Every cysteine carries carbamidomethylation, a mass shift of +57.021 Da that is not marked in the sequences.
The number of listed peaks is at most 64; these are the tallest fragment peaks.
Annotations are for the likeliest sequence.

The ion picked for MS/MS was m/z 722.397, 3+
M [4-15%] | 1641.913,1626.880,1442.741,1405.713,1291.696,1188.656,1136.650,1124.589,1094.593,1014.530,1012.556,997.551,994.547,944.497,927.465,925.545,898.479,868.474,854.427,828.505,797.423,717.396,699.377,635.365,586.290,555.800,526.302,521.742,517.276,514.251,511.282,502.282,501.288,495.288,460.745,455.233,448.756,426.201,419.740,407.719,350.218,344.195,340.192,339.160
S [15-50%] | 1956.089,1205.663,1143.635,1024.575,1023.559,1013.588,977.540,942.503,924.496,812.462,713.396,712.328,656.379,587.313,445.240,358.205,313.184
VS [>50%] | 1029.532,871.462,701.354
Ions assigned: 358.205: y3 +PNK, 445.240: y4 +S, 587.313: y6 +AA, 701.354: y7 +N, 407.719: y8++ +I, 871.462: y9 +G, 942.503: y10 +A, 1029.532: y11 +S, 1641.913: y17, 977.540: y20++ +PSK, 924.496: b9, 1023.559: b10 +V, 1136.650: b11 +L, 797.423: y8-NH3, 854.427: y9-NH3, 1124.589: y12-H2O, 812.462: y17-H2O++, 1205.663: b12-H2O, 944.497: b20-NH3++, 313.184: internal-PSK, 344.195: internal-PFV, 656.379: internal-PSKPFV
Assignment: (+26.02)-GQPSKPFVGVLSAGINAASPNK
Conf.: leaning
Precursor neutral mass: 2164.169 Da

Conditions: The biological source of the sample is Mus musculus. Recorded for this sample: material: sperm from caudal epididymis; time: 8 weeks old; multiplexed genotypes: Tmem232 knockout and wild type. The peptides result from digestion with trypsin. For these measurements the instrument was timsTOF Pro. Fragment peaks have been charge-reduced to 1+ wherever their charge could be determined.